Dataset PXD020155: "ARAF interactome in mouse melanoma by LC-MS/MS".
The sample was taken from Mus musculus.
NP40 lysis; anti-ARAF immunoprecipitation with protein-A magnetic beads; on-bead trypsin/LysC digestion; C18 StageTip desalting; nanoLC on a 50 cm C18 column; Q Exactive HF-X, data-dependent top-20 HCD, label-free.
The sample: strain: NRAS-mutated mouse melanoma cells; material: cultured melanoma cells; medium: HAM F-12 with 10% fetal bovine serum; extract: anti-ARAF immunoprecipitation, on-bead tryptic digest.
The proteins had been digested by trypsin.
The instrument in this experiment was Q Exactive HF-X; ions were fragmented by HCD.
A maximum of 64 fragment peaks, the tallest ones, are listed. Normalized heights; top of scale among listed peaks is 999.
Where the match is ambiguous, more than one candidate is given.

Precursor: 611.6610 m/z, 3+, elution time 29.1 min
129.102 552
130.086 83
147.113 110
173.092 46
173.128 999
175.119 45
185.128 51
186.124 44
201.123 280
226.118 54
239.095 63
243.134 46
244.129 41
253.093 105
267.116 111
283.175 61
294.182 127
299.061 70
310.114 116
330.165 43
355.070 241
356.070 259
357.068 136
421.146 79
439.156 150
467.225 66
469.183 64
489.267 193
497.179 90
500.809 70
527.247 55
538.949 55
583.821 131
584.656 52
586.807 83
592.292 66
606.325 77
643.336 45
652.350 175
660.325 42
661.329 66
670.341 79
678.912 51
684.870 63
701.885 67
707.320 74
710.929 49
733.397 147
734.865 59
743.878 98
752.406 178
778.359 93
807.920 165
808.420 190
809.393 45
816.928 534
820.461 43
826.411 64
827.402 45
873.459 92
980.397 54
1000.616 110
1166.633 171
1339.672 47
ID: TVETVHPVRDNYKFK - 99%
Modifications: none
Precursor mass error: +1.7 ppm
Matched intensity: 50%
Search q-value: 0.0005
Source protein: HECT domain E3 ubiquitin protein ligase 4 (Hectd4, E9Q2E4)
Position in protein: 1069-1083
Taxon: Mus musculus
Measured neutral mass: 1831.961 Da
Order not shown by the fragments: T1-V2, P7-K13
Annotation:
129.102 → y1-H2O
130.086 → y1-NH3
147.113 → y1
173.128 → a2
201.123 → b2
294.182 → y2
330.165 → b3
467.225 → internal-ETVH
583.821 → y9++
652.350 → y10++
701.885 → y11++
752.406 → y12++
807.920 → y13-H2O++
808.420 → y13-NH3++
816.928 → y13++
1166.633 → y9